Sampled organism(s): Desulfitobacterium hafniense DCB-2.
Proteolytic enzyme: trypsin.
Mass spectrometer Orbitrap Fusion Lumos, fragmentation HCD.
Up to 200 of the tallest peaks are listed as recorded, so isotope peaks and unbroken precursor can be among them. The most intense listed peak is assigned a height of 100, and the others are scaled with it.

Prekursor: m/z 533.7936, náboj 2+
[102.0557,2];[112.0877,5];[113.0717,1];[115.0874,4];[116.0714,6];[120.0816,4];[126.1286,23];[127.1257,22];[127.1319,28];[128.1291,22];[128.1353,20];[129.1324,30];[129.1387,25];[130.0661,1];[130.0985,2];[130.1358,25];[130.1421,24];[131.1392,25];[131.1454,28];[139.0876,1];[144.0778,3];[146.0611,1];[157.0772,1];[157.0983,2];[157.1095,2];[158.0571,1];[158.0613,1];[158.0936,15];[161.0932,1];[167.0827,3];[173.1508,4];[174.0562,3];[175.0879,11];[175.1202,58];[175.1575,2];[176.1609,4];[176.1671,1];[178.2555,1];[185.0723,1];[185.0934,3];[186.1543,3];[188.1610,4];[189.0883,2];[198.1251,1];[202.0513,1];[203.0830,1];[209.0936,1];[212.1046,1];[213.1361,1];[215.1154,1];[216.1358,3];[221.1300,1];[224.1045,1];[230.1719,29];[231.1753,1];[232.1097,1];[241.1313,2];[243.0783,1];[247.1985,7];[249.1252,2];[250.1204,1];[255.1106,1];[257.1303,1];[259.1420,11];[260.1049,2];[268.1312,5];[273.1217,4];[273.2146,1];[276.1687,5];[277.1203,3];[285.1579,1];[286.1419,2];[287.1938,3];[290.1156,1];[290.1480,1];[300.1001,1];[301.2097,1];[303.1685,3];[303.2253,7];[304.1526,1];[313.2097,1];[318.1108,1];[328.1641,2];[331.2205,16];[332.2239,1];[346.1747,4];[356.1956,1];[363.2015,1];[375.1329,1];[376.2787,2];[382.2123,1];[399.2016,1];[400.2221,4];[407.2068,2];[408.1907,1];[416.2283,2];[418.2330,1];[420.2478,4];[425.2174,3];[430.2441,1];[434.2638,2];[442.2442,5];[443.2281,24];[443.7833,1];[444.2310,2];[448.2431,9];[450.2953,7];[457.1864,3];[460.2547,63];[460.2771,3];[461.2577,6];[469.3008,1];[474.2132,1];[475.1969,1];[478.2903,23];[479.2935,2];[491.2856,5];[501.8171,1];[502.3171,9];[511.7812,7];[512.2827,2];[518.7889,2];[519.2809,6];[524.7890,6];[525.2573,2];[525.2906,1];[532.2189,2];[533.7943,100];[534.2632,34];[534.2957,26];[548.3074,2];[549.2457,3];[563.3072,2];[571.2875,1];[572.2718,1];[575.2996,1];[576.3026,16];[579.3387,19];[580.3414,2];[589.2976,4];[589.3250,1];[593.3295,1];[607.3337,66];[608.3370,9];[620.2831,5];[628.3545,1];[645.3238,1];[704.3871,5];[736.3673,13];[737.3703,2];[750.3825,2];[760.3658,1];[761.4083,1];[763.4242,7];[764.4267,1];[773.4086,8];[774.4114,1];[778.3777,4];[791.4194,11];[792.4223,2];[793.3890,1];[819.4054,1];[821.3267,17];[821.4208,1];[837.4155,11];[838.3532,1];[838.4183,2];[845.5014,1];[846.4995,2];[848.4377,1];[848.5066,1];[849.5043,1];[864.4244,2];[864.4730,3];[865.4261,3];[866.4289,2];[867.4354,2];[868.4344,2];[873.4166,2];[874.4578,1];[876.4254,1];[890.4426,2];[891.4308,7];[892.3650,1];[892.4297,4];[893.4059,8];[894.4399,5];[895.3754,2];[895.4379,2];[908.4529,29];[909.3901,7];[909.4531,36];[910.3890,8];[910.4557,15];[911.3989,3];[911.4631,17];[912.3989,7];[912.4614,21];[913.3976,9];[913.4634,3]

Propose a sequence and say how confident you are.
(tmt)-TFEPSTR
Confidence: almost certain, 99%

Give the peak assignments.
- 533.7943: prec^2
- 607.3337: b3
- 460.2547: y4
- 175.1202: y1
- 129.1324: reporter ion
- 230.1719: intact tag
- 127.1319: reporter ion
- 131.1454: reporter ion
- 534.2957: prec^2 iso1
- 130.1358: reporter ion
- 131.1392: reporter ion
- 129.1387: reporter ion
- 443.2281: y4-NH3
- 130.1421: reporter ion
- 478.2903: b2
- 126.1286: reporter ion
- 128.1291: reporter ion
- 127.1257: reporter ion
- 128.1353: reporter ion
- 579.3387: a3
- 331.2205: b1
- 158.0936: y1-NH3
- 736.3673: y6
- 791.4194: b5
- 259.1420: y2-NH3
- 608.3370: b3 iso1
- 773.4086: b5-H2O
- 303.2253: a1
- 763.4242: a5
- 450.2953: a2
- 524.7890: prec-H2O^2
- 461.2577: y4 iso1
- 704.3871: b4
- 268.1312: int PST-H2O
- 442.2442: y4-H2O
- 276.1687: y2
- 112.0877: immonium R-NH3
- 346.1747: y3-NH3
- 120.0816: immonium F
- 589.2976: y5
- 185.0934: int PS
- 460.2771: b2-H2O
- 277.1203: int FE
- 167.0827: int PS-H2O
- 580.3414: a3 iso1
- 286.1419: int PST
- 157.0983: int PS-CO
- 737.3703: y6 iso1
- 792.4223: b5 iso1
- 479.2935: b2 iso1
- 249.1252: int FE-CO
- 102.0557: immonium E
- 157.1095: y1-H2O
- 444.2310: y4-NH3 iso1
- 189.0883: int ST
- 589.3250: b3-H2O
- 525.2906: prec-H2O^2 iso1
- 874.4578: b6-H2O
- 571.2875: y5-H2O
- 363.2015: y3
- 161.0932: int ST-CO
- 764.4267: a5 iso1
- 774.4114: b5-H2O iso1
- 572.2718: y5-NH3
- 332.2239: b1 iso1
- 231.1753: intact tag iso1

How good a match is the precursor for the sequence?
The error is +6.4 ppm, given a calculated m/z of 533.7902.

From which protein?
Phospho-2-dehydro-3-deoxyheptonate aldolase (Dhaf_1152, B8G0Z6), residues 173 to 179.

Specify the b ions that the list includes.
b1, b2, b3, b4 and b5.